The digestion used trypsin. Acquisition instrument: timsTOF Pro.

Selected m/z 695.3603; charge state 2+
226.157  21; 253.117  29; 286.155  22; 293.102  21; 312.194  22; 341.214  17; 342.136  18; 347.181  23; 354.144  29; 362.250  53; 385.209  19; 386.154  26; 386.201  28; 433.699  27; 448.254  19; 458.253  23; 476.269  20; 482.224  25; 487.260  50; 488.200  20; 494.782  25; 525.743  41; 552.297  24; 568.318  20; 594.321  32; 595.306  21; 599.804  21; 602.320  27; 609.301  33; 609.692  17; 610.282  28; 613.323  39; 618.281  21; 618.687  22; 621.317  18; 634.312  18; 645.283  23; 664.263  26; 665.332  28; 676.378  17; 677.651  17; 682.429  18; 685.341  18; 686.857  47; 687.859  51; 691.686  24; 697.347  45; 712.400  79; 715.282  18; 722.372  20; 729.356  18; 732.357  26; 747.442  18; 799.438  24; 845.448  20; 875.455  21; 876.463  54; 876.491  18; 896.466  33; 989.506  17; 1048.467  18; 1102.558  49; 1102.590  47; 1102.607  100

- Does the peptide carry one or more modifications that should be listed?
  No, none.

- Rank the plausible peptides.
  1. WTNLYVHDTIK | 0.99

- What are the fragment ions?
  y(6) (712.400), precursor-NH3++ (686.857), y(9) (1102.590), y(5) (613.323), y(10)++ (602.320), y(8)++ (494.782), y(4)-H2O (458.253), y(7) (875.455), y(4) (476.269)

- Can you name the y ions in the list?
  y4, y5, y6, y7, y8, y9 and y10.

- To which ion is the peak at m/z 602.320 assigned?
  The ion observed at m/z 602.320 is y(10)++. It represents the last 10 residues (TNLYVHDTIK), charge 2+.

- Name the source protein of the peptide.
  TonB-dependent receptor (CCNA_00170, A0A0H3C649), residues 349 to 359.